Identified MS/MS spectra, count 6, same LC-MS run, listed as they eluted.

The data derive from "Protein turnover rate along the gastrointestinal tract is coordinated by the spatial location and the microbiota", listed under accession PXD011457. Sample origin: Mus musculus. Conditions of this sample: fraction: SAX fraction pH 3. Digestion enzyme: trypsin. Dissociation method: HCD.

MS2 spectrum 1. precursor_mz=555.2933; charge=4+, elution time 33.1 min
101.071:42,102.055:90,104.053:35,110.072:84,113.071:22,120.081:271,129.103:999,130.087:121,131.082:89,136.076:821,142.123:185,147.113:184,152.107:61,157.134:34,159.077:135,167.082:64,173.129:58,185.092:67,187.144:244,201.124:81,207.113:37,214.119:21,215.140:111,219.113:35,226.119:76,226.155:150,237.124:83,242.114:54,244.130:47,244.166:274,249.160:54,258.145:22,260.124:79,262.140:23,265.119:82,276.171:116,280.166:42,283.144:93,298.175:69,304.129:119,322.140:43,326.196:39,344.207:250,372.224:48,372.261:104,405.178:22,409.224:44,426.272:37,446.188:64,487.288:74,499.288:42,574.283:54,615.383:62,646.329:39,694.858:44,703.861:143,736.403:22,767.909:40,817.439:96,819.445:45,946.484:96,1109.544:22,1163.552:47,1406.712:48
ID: ITGTYFKPSLYESDKDKPK selected as M+1
Certainty: very strong, 99%
PTMs: none
Ions assigned:
101.071:42 [unknown],102.055:90 [imm(E)],104.053:35 [unknown],110.072:84 [unknown],113.071:22 [unknown],120.081:271 [imm(F)],129.103:999 [y1-H2O+],130.087:121 [y1-NH3+],131.082:89 [int TG-CO],136.076:821 [imm(Y)],142.123:185 [unknown],147.113:184 [y1+],152.107:61 [unknown],157.134:34 [unknown],159.077:135 [int TG],167.082:64 [int PS-H2O],173.129:58 [int SL-CO],185.092:67 [int PS],187.144:244 [a2+],201.124:81 [int SL],207.113:37 [unknown],214.119:21 [unknown],215.140:111 [b2+],219.113:35 [unknown],226.119:76 [unknown],226.155:150 [y2-H2O+],237.124:83 [int TY-CO],242.114:54 [int TGT-H2O],244.130:47 [int DK],244.166:274 [y2+],249.160:54 [unknown],258.145:22 [unknown],260.124:79 [int TGT],262.140:23 [unknown],265.119:82 [int TY],276.171:116 [int FK],280.166:42 [int PSL-H2O],283.144:93 [unknown],298.175:69 [int PSL],304.129:119 [int GTY-H2O],322.140:43 [int GTY],326.196:39 [unknown],344.207:250 [unknown],372.224:48 [int KDK],372.261:104 [y3+],405.178:22 [unknown],409.224:44 [y7++],426.272:37 [int KPSL],446.188:64 [int SDKD],487.288:74 [y4+],499.288:42 [unknown],574.283:54 [unknown],615.383:62 [y5+],646.329:39 [y11-H2O++],694.858:44 [y12-H2O++],703.861:143 [y12++],736.403:22 [unknown],767.909:40 [y13++],817.439:96 [y7+],819.445:45 [unknown],946.484:96 [y8+],1109.544:22 [y9+],1163.552:47 [unknown],1406.712:48 [y12+]

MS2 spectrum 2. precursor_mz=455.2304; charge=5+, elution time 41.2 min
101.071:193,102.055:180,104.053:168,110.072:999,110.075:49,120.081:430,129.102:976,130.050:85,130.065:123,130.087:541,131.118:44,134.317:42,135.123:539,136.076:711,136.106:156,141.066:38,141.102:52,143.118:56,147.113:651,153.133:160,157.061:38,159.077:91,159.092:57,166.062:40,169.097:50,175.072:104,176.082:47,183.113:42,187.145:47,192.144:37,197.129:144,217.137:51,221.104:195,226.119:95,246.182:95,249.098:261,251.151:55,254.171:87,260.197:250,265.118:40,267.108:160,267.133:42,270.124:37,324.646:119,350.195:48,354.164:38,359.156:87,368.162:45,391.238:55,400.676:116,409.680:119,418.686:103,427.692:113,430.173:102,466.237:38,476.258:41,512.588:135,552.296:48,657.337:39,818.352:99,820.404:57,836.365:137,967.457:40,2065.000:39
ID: EHQRDSTLLQDKYEHMLK selected as M+1
Certainty: strong, 90%
PTMs: none
Ions assigned:
101.071:193 [imm(Q)],102.055:180 [a1+],104.053:168 [imm(M)],110.072:999 [imm(H)],110.075:49 [unknown],120.081:430 [unknown],129.102:976 [y1-H2O+],130.050:85 [unknown],130.065:123 [unknown],130.087:541 [y1-NH3+],131.118:44 [unknown],134.317:42 [unknown],135.123:539 [unknown],136.076:711 [imm(Y)],136.106:156 [unknown],141.066:38 [unknown],141.102:52 [unknown],143.118:56 [unknown],147.113:651 [y1+],153.133:160 [unknown],157.061:38 [unknown],159.077:91 [unknown],159.092:57 [unknown],166.062:40 [unknown],169.097:50 [unknown],175.072:104 [unknown],176.082:47 [unknown],183.113:42 [unknown],187.145:47 [unknown],192.144:37 [unknown],197.129:144 [unknown],217.137:51 [unknown],221.104:195 [unknown],226.119:95 [unknown],246.182:95 [unknown],249.098:261 [b2-H2O+],251.151:55 [unknown],254.171:87 [unknown],260.197:250 [y2+],265.118:40 [unknown],267.108:160 [b2+],267.133:42 [b4-H2O++],270.124:37 [unknown],324.646:119 [b5-H2O++],350.195:48 [unknown],354.164:38 [unknown],359.156:87 [unknown],368.162:45 [b6-H2O++],391.238:55 [y3+],400.676:116 [unknown],409.680:119 [unknown],418.686:103 [b7-H2O++],427.692:113 [b7++],430.173:102 [int YEH],466.237:38 [y7-NH3++],476.258:41 [unknown],512.588:135 [unknown],552.296:48 [unknown],657.337:39 [y5+],818.352:99 [unknown],820.404:57 [y6+],836.365:137 [b7-H2O+],967.457:40 [b8+],2065.000:39 [unknown]

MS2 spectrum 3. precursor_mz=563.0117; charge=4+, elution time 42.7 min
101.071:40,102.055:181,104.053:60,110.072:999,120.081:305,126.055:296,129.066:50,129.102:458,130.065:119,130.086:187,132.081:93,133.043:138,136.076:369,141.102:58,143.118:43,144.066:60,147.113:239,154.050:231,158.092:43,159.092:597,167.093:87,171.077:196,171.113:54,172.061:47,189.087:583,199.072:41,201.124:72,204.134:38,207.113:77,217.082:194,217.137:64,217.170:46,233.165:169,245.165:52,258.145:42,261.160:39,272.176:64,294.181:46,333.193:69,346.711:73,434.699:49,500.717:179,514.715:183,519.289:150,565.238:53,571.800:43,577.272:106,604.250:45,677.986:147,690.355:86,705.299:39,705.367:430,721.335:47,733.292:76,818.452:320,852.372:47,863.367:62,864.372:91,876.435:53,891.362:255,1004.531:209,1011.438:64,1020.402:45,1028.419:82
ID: SEC[Carbamidomethyl]SRAEETGHWLWSREK selected as M+1
Certainty: strong, 90%
PTMs: carbamidomethylation on C3
Ions assigned:
101.071:40 [unknown],102.055:181 [imm(E)],104.053:60 [unknown],110.072:999 [imm(H)],120.081:305 [unknown],126.055:296 [unknown],129.066:50 [unknown],129.102:458 [y1-H2O+],130.065:119 [unknown],130.086:187 [y1-NH3+],132.081:93 [unknown],133.043:138 [imm(C(cam))],136.076:369 [unknown],141.102:58 [unknown],143.118:43 [unknown],144.066:60 [unknown],147.113:239 [y1+],154.050:231 [unknown],158.092:43 [unknown],159.092:597 [imm(W)],167.093:87 [unknown],171.077:196 [unknown],171.113:54 [unknown],172.061:47 [unknown],189.087:583 [a2+],199.072:41 [b2-H2O+],201.124:72 [unknown],204.134:38 [unknown],207.113:77 [unknown],217.082:194 [b2+],217.137:64 [unknown],217.170:46 [unknown],233.165:169 [unknown],245.165:52 [unknown],258.145:42 [y2-H2O+],261.160:39 [unknown],272.176:64 [unknown],294.181:46 [unknown],333.193:69 [unknown],346.711:73 [unknown],434.699:49 [unknown],500.717:179 [unknown],514.715:183 [unknown],519.289:150 [y4+],565.238:53 [unknown],571.800:43 [unknown],577.272:106 [unknown],604.250:45 [unknown],677.986:147 [y16+++],690.355:86 [unknown],705.299:39 [unknown],705.367:430 [y5+],721.335:47 [unknown],733.292:76 [unknown],818.452:320 [y6+],852.372:47 [unknown],863.367:62 [unknown],864.372:91 [unknown],876.435:53 [unknown],891.362:255 [unknown],1004.531:209 [y7+],1011.438:64 [unknown],1020.402:45 [unknown],1028.419:82 [unknown]

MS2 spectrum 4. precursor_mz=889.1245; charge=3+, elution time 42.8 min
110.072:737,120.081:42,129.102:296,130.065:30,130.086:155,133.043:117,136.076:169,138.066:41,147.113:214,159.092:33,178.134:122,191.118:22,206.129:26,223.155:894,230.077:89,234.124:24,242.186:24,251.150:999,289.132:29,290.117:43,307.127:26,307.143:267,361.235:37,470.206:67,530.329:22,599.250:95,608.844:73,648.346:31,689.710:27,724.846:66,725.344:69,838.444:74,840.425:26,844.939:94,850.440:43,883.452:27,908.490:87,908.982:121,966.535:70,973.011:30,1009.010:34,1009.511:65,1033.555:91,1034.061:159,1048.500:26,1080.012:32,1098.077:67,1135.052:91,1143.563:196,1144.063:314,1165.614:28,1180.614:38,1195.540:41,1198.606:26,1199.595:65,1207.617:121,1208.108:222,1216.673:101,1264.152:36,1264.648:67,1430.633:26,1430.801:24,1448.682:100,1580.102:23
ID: HLKPGDRVAIEPGVPREVDEYC[Carbamidomethyl]K selected as M+1
Certainty: strong, 90%
PTMs: carbamidomethylation on C22
Ions assigned:
110.072:737 [imm(H)],120.081:42 [unknown],129.102:296 [y1-H2O+],130.065:30 [unknown],130.086:155 [y1-NH3+],133.043:117 [imm(C(cam))],136.076:169 [imm(Y)],138.066:41 [unknown],147.113:214 [y1+],159.092:33 [unknown],178.134:122 [unknown],191.118:22 [unknown],206.129:26 [unknown],223.155:894 [a2+],230.077:89 [unknown],234.124:24 [unknown],242.186:24 [int LK],251.150:999 [b2+],289.132:29 [y2-H2O+],290.117:43 [y2-NH3+],307.127:26 [unknown],307.143:267 [y2+],361.235:37 [b3-H2O+],470.206:67 [y3+],530.329:22 [unknown],599.250:95 [y4+],608.844:73 [b11++],648.346:31 [b6+],689.710:27 [unknown],724.846:66 [y12++],725.344:69 [y12++ iso1],838.444:74 [unknown],840.425:26 [unknown],844.939:94 [unknown],850.440:43 [unknown],883.452:27 [unknown],908.490:87 [unknown],908.982:121 [unknown],966.535:70 [unknown],973.011:30 [unknown],1009.010:34 [y17++],1009.511:65 [y17++ iso1],1033.555:91 [b19++],1034.061:159 [b19++ iso1],1048.500:26 [unknown],1080.012:32 [unknown],1098.077:67 [b20++],1135.052:91 [y20-NH3++],1143.563:196 [y20++],1144.063:314 [y20++ iso1],1165.614:28 [unknown],1180.614:38 [unknown],1195.540:41 [y9+],1198.606:26 [y21-H2O++],1199.595:65 [unknown],1207.617:121 [y21++],1208.108:222 [unknown],1216.673:101 [b11+],1264.152:36 [y22++],1264.648:67 [y22++ iso1],1430.633:26 [unknown],1430.801:24 [unknown],1448.682:100 [y12+],1580.102:23 [unknown]

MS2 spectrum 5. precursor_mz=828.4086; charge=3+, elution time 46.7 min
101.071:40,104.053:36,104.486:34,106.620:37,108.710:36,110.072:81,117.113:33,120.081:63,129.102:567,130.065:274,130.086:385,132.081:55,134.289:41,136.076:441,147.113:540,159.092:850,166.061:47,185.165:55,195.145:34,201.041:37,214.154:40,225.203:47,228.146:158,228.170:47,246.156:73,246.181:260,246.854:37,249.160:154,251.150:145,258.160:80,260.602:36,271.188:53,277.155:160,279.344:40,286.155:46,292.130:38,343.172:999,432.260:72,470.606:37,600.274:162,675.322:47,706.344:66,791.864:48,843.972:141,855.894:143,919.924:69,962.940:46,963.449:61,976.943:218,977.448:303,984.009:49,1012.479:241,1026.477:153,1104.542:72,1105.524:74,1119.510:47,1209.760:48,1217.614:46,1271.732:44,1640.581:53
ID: RAN[Deamidated]GAEYQTYVRGNEQNVWVK
Certainty: strong, 90%
PTMs: deamidation on N3
Mass error: +2.0 ppm
Ions assigned:
101.071:40 [imm(Q)],104.053:36 [unknown],104.486:34 [unknown],106.620:37 [unknown],108.710:36 [unknown],110.072:81 [unknown],117.113:33 [unknown],120.081:63 [unknown],129.102:567 [y1-H2O+],130.065:274 [unknown],130.086:385 [y1-NH3+],132.081:55 [unknown],134.289:41 [unknown],136.076:441 [imm(Y)],147.113:540 [y1+],159.092:850 [imm(W)],166.061:47 [unknown],185.165:55 [unknown],195.145:34 [unknown],201.041:37 [unknown],214.154:40 [unknown],225.203:47 [unknown],228.146:158 [b2+],228.170:47 [y2-H2O+],246.156:73 [unknown],246.181:260 [y2+],246.854:37 [unknown],249.160:154 [unknown],251.150:145 [unknown],258.160:80 [int VW-CO],260.602:36 [unknown],271.188:53 [unknown],277.155:160 [unknown],279.344:40 [unknown],286.155:46 [int VW],292.130:38 [b6-NH3++],343.172:999 [b3+],432.260:72 [y3+],470.606:37 [unknown],600.274:162 [b6+],675.322:47 [unknown],706.344:66 [unknown],791.864:48 [unknown],843.972:141 [unknown],855.894:143 [b15++],919.924:69 [b16++],962.940:46 [unknown],963.449:61 [unknown],976.943:218 [b17++],977.448:303 [b17++ iso1],984.009:49 [unknown],1012.479:241 [unknown],1026.477:153 [b18++],1104.542:72 [unknown],1105.524:74 [unknown],1119.510:47 [b19++],1209.760:48 [unknown],1217.614:46 [unknown],1271.732:44 [unknown],1640.581:53 [unknown]

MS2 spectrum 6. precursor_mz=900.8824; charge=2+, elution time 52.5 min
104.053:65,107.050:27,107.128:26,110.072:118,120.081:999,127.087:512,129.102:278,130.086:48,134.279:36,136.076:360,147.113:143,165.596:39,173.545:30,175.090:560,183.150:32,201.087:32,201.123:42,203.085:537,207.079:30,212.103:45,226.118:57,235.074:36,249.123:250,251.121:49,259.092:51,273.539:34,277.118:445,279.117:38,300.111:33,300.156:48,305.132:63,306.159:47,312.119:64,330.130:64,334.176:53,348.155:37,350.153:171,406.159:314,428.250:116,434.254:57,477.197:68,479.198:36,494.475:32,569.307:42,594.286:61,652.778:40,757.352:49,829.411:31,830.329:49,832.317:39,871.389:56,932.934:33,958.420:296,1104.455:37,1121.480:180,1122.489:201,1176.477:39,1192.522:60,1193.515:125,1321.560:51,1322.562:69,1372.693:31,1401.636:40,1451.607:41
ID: AMFEEAYSNYC[Carbamidomethyl]RMK selected as M+1
Certainty: very strong, 99%
PTMs: carbamidomethylation on C11
Ions assigned:
104.053:65 [imm(M)],107.050:27 [unknown],107.128:26 [unknown],110.072:118 [unknown],120.081:999 [imm(F)],127.087:512 [unknown],129.102:278 [y1-H2O+],130.086:48 [y1-NH3+],134.279:36 [unknown],136.076:360 [imm(Y)],147.113:143 [y1+],165.596:39 [unknown],173.545:30 [unknown],175.090:560 [a2+],183.150:32 [unknown],201.087:32 [int EA],201.123:42 [unknown],203.085:537 [b2+],207.079:30 [unknown],212.103:45 [unknown],226.118:57 [unknown],235.074:36 [unknown],249.123:250 [int FE-CO],251.121:49 [int MF-CO],259.092:51 [int EE],273.539:34 [unknown],277.118:445 [int FE],279.117:38 [int MF],300.111:33 [unknown],300.156:48 [unknown],305.132:63 [unknown],306.159:47 [unknown],312.119:64 [int EEA-H2O],330.130:64 [int EEA],334.176:53 [unknown],348.155:37 [unknown],350.153:171 [b3+],406.159:314 [int FEE],428.250:116 [unknown],434.254:57 [y3+],477.197:68 [int FEEA],479.198:36 [b4+],494.475:32 [unknown],569.307:42 [unknown],594.286:61 [y4+],652.778:40 [y10-NH3++],757.352:49 [y5+],829.411:31 [unknown],830.329:49 [unknown],832.317:39 [unknown],871.389:56 [y6+],932.934:33 [unknown],958.420:296 [y7+],1104.455:37 [y8-NH3+],1121.480:180 [y8+],1122.489:201 [y8+ iso1],1176.477:39 [unknown],1192.522:60 [y9+],1193.515:125 [unknown],1321.560:51 [y10+],1322.562:69 [y10+ iso1],1372.693:31 [unknown],1401.636:40 [unknown],1451.607:41 [unknown]